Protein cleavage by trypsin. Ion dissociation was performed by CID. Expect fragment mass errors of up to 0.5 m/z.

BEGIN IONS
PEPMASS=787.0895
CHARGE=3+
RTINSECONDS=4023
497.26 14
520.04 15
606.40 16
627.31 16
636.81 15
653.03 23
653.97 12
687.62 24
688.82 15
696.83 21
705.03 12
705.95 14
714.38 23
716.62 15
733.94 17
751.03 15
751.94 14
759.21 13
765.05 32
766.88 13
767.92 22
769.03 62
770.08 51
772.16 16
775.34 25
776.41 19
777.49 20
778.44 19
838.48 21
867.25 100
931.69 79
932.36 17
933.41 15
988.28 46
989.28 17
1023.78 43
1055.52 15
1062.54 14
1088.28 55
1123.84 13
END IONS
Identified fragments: 1055.52 is y9, 606.40 is y10 2+, 714.38 is y12 2+, 765.05 is y13 2+, 838.48 is y14 2+, 867.25 is y15 2+, 931.69 is y16 2+, 988.28 is y17 2+, 1023.78 is y18 2+, 1088.28 is y19 2+, 1123.84 is y20 2+, 627.31 is b6, 932.36 is b9, 653.03 is b12 2+
Possible peptides:
* IAEALEGFTSERPELLLQQSK: firm
Modifications: none | Explained intensity: 49% | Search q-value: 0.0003 | Precursor neutral mass: 2358.247 Da | Residues whose order the peaks leave open: S10-E11, P13-K21